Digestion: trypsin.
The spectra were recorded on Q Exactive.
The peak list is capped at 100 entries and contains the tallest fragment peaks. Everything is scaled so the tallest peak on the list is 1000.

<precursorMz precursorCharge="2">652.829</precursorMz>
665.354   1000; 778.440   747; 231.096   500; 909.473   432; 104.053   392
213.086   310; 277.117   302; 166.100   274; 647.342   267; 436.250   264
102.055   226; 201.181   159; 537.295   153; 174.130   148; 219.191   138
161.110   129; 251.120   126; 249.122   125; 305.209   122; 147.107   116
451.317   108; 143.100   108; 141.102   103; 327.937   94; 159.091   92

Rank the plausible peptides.
(itraq8)-MTQIMFET (98%)

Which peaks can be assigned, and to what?
mz,ion
665.354,b3
778.440,b4
231.096,y2-18
909.473,b5
104.053,Imm-M
277.117,internal-FE
647.342,b3-18
436.250,b1
102.055,y1-18
537.295,b2
249.122,internal-FE-28
305.209,whole tag

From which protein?
Actin, cytoplasmic 1 (actb, P83751), residues 119 to 126; the same sequence is also encoded elsewhere (other genes: 2).

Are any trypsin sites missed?
None were missed.

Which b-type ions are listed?
b1, b2, b3, b4 and b5.